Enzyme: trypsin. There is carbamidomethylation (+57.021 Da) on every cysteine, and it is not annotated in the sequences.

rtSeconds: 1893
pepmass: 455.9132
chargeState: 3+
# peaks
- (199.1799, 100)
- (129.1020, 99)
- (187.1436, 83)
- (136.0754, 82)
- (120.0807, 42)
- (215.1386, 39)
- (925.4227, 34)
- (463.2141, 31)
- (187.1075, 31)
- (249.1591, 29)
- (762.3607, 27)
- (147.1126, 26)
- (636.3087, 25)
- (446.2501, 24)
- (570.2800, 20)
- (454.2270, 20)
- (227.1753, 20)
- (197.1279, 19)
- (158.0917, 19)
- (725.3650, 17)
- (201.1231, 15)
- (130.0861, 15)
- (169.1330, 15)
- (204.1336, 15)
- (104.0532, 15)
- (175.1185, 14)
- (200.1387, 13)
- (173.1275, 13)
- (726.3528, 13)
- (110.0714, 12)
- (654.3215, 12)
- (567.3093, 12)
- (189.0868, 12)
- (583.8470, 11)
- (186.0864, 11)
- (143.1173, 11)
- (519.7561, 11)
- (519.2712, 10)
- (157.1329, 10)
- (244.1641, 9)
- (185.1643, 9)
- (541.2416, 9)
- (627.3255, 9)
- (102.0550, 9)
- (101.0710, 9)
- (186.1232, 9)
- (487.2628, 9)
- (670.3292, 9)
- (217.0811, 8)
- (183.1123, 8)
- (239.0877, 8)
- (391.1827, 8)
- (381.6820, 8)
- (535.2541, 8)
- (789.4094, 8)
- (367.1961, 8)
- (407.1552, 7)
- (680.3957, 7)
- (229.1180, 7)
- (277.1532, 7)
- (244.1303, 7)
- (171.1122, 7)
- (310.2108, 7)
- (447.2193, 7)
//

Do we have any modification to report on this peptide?
Nope.

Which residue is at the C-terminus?
Aspartate (D).

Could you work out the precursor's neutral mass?
Take the m/z, subtract 1.00728, multiply what remains by 3, and you get 1364.718 Da.

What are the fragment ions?
* 391.1827 = y3 +KED
* 519.2712 = y4 +K
* 762.3607 = y7 +GAD
* 381.6820 = y7++
* 925.4227 = y8 +Y
* 463.2141 = y8++
* 519.7561 = y9++ +L
* 570.2800 = y10++ +T
* 227.1753 = b2 +LI
* 310.2108 = b3-H2O
* 199.1799 = a2
* 407.1552 = int YGAD
* 102.0550 = E immonium
* 136.0754 = Y immonium

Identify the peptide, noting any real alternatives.
LITLYGADKKED
ID confidence: 99%

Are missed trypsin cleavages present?
2 skipped, after K9 and K10.

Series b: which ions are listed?
b2.

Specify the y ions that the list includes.
y3, y4, y7, y8, y9 and y10.

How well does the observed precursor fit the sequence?
Computed m/z 455.9135, giving -0.7 ppm error.